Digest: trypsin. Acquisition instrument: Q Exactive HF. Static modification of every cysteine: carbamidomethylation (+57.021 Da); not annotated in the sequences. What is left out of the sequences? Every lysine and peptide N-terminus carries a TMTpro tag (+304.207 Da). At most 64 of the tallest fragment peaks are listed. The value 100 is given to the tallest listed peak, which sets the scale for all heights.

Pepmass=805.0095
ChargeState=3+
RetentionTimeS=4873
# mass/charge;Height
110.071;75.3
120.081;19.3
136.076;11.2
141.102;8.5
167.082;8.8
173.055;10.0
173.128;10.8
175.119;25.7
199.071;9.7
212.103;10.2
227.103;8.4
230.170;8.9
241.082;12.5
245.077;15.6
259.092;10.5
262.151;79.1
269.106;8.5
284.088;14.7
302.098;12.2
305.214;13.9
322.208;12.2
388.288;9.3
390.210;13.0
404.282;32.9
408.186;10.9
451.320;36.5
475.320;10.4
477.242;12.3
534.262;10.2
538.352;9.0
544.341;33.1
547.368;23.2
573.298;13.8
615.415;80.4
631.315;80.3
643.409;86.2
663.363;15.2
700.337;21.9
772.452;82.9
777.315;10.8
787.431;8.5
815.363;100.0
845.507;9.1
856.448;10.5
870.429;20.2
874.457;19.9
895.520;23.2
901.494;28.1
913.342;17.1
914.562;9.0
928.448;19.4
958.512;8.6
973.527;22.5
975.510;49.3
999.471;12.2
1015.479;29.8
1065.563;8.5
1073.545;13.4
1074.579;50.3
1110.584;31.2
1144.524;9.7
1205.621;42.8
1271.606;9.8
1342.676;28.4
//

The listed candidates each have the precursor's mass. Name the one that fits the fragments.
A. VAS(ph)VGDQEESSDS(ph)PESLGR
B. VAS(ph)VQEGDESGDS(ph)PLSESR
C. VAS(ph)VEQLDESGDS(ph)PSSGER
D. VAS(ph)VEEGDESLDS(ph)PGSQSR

Pick D, VAS(ph)VEEGDESLDS(ph)PGSQSR.

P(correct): 99%
Marked peaks: 173.055 -> GD internal, 175.119 -> y1, 241.082 -> EE-H2O internal, 245.077 -> DE internal, 259.092 -> EE internal, 262.151 -> y2, 284.088 -> EGD-H2O internal, 302.098 -> EGD internal, 305.214 -> cleaved tag, 390.210 -> y3, 404.282 -> b1, 408.186 -> y8-H3PO4²⁺, 475.320 -> b2, 477.242 -> y4, 534.262 -> y5, 544.341 -> b3-H3PO4, 631.315 -> y6, 643.409 -> b4-H3PO4, 700.337 -> y7-H3PO4, 772.452 -> b5-H3PO4, 815.363 -> y8-H3PO4, 870.429 -> b5, 901.494 -> b6-H3PO4, 913.342 -> y8, 928.448 -> y9-H3PO4, 958.512 -> b7-H3PO4, 999.471 -> b6, 1015.479 -> y10-H3PO4, 1073.545 -> b8-H3PO4, 1144.524 -> y11-H3PO4